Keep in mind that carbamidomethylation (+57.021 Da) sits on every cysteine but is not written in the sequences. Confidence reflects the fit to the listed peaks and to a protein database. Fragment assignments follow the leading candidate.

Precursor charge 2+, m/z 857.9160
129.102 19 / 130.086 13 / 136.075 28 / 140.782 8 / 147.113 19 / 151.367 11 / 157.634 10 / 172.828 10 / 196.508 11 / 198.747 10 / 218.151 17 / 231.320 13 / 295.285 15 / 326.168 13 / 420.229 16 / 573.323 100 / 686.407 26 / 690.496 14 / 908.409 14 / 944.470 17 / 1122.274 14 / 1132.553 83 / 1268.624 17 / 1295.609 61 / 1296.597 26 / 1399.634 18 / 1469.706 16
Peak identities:
1132.55	b11
1295.61	b12
136.08	Y immonium
147.11	y1
129.10	y1-H2O
218.15	y2
420.23	y4
130.09	y1-NH3
First choice: AQALRDTSTMGYMAAK (prob. 90%)
PTMs: none | Formula: C71H119N21O24S2 | Calculated mass: 1713.8178 Da | Error: -0.2 ppm | Share of listed intensity explained: 41% | Backbone bonds with an ion: 4 of 15 | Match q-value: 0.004

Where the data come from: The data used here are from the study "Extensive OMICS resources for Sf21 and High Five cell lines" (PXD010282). The study's record names Spodoptera frugiperda and Trichoplusia ni. Digest: trypsin. Multiply charged fragments may be listed at their singly charged m/z, since the data were charge-deconvoluted.